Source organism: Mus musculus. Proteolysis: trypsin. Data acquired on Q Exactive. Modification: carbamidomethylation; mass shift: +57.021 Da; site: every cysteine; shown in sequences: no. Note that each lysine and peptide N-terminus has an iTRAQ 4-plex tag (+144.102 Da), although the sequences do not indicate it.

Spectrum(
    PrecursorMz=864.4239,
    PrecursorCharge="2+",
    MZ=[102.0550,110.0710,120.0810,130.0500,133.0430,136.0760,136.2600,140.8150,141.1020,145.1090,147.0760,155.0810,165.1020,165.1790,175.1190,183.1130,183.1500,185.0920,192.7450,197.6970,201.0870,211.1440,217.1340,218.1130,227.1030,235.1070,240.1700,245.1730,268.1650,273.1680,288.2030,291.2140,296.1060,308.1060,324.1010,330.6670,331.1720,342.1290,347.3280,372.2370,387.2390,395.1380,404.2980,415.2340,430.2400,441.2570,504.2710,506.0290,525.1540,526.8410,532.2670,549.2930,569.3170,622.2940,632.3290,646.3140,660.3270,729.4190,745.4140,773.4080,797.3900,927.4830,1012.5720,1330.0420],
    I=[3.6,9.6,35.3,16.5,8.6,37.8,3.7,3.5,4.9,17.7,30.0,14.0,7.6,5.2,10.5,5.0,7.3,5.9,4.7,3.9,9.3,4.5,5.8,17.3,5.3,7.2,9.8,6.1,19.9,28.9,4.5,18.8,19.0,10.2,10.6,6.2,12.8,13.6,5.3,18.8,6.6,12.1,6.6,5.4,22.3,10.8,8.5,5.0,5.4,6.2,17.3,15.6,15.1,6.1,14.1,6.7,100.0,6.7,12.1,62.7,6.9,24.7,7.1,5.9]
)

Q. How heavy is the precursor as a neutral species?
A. Computed: 1726.833 Da. Method: (m/z − 1.00728) × 2.

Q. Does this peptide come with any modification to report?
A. The answer is no.

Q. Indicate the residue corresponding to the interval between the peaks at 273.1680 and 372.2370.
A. The residue matching the gap of 99.0690 is valine (V), residue mass 99.0684.

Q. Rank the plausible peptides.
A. QVCQLPGLFCYAQ
Probability: 99%

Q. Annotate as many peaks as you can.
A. 147.08 -> y1 | 218.11 -> y2 | 273.17 -> b1 | 372.24 -> b2 | 532.27 -> b3 | 660.33 -> b4 | 773.41 -> b5 | 927.48 -> b7 | 130.05 -> y1-NH3 | 201.09 -> y2-NH3 | 245.17 -> a1 | 504.27 -> a3 | 632.33 -> a4 | 745.41 -> a5 | 155.08 -> int PG | 183.15 -> int LP-CO | 211.14 -> int LP | 235.11 -> int YA | 268.17 -> int LPG | 296.11 -> int CY-CO | 308.11 -> int FC | 324.10 -> int CY | 395.14 -> int CYA | 415.23 -> int PGLF | 120.08 -> immonium F | 133.04 -> immonium C(cam) | 136.08 -> immonium Y | 145.11 -> cleaved tag

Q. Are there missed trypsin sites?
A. There are none.